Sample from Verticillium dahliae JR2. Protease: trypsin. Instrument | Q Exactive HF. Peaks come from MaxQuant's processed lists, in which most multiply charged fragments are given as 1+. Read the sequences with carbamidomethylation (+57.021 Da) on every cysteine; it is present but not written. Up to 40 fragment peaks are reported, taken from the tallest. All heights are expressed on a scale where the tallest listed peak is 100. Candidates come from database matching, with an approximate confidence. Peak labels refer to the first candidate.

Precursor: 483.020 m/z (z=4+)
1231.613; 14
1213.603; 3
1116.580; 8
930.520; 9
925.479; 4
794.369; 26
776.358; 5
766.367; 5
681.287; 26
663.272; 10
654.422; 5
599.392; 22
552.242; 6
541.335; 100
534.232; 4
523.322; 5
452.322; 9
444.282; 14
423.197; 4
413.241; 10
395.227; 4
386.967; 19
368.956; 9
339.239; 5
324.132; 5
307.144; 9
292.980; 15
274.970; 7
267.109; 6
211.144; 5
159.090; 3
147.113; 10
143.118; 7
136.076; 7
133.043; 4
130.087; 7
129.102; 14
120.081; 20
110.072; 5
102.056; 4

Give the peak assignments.
ion	m/z
y1	147.113
y2	307.144
y8	930.520
y10	1116.580
y11	1231.613
b3	339.239
b4	452.322
b5	599.392
y1-H2O	129.102
y1-NH3	130.087
y11-H2O	1213.603
E immonium	102.056
F immonium	120.081
C(cam) immonium	133.043

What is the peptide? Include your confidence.
KPIIFVDGESRPLGICK
Confidence: 0.99

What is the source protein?
Pyruvate decarboxylase (VDGE_00903, A0A444S9I2), residues 223 to 239; it is shared, with other genes numbering 1.

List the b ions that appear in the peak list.
b3, b4 and b5.